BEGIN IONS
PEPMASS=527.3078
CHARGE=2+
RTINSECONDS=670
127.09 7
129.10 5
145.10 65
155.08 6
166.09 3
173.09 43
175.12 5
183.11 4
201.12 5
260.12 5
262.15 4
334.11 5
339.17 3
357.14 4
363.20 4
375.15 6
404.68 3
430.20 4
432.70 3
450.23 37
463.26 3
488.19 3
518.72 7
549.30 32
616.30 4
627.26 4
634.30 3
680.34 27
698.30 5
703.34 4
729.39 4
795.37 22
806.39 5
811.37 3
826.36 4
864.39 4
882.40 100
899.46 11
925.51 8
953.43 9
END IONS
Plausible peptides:
1. KPVLQEPSR	0.90
Modifications: none; Calculated monoisotopic mass: 1052.5978 Da; Precursor mass error: +3.0 ppm; Cleavages seen: 5 of 8; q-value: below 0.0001; Order not fixed by the main ion series: P2-V3, Q5-P7
Ions assigned:
175.12: y1
262.15: y2
463.26: y8++
616.30: y5
729.39: y6
925.51: y8
Probable co-eluting peptide: TASDMVSTSR (2+, m/z 527.75): b2 173.09, b3 260.12, y3 363.20, b4 375.15, y4 450.23, y5 549.30, y6 680.34, y7 795.37, y8 882.40, y9 953.43

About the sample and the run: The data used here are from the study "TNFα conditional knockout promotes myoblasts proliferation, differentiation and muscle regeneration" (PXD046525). The sample under study is from Mus musculus. Experimental condition: material: primary myoblasts; genotype: floxed control (Tnf flox); time: 2 days differentiation; extract: nuclear protein fraction. Protein digestion was performed with trypsin. Instrument = Orbitrap Exploris 480; fragmentation = HCD.